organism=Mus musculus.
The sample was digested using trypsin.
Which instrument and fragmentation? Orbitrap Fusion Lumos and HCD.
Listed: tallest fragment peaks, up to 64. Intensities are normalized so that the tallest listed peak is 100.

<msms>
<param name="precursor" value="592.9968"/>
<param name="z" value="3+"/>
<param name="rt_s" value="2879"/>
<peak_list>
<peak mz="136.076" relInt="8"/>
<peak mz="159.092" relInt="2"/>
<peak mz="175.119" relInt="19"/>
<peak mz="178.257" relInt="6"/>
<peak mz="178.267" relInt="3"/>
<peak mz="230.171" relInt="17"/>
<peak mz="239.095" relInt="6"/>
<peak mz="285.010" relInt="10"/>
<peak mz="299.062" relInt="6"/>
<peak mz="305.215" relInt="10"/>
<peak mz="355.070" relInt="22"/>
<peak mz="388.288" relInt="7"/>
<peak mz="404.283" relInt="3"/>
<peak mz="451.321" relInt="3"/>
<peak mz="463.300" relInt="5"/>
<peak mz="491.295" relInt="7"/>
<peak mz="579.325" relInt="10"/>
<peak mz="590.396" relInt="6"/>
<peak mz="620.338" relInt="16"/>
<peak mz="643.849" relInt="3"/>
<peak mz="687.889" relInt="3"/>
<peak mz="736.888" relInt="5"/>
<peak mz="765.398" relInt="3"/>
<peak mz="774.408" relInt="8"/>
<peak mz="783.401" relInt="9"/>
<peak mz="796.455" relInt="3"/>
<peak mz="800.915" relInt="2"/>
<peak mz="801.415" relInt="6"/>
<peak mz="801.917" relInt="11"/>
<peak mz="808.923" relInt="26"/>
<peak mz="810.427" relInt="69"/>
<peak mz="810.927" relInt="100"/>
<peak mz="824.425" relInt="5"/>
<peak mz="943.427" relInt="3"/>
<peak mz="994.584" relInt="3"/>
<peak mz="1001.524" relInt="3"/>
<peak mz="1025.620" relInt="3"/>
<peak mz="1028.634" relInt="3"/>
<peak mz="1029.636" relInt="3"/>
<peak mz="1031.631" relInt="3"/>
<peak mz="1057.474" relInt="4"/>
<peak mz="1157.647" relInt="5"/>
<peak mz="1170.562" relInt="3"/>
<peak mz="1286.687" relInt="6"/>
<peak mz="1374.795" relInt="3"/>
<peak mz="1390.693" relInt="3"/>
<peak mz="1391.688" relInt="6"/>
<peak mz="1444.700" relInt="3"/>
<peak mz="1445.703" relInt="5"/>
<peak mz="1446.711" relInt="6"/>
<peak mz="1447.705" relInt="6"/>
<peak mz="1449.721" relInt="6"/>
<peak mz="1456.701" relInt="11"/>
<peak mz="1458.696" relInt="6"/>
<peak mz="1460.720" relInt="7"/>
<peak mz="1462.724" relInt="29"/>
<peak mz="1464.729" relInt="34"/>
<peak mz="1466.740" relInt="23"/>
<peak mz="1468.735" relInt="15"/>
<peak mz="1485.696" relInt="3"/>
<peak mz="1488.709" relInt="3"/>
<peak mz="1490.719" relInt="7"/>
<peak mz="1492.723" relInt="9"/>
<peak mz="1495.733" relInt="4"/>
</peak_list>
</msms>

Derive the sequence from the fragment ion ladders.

The precursor at m/z 592.9968 with charge 3+ has a neutral mass of 1775.969 Da.

The y-ion series, read from the C-terminus, with a start of 19.018 (water plus a proton):
y1 175.119: +156.101 = R
y? 994.584: +819.465 = an unresolved gap
y? 1157.647: +163.063 = Y
y? 1286.687: +129.040 = E
End of the y ladder to MH+: 490.29 = W with the terminal +304.21

From the N-terminus, the b series, with one proton (1.007) as its origin:
b1 491.295: +490.288 = W with the terminal +304.21
b2 620.338: +129.043 = E
b3 783.401: +163.063 = Y
b4 943.427: +160.026 = C(+57.02)
b5 1057.474: +114.047 = N
b6 1170.562: +113.088 = L/I
Subtract the last b ion from the whole peptide (MH+, less water): 588.40 = possibly K(+304.21) + R (order not shown)

The complement of y 175.119 lies 432.30 from b 1170.562: K(+304.21)

Answer: the peptide is [TMTpro]-WEYC[Carbamidomethyl]NLK[TMTpro]R, with calculated mass 1775.964 Da. The ladders do not distinguish L from I.

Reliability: 99%
Peak identities: 136.08: Y immonium | 159.09: W immonium | 175.12: y1 | 305.22: intact tag | 463.30: a1 | 491.30: b1 | 579.33: y6++ | 590.40: y2-NH3 | 620.34: b2 | 643.85: y7++ | 765.40: b3-H2O | 783.40: b3 | 943.43: b4 | 994.58: y5 | 1057.47: b5 | 1157.65: y6 | 1170.56: b6 | 1286.69: y7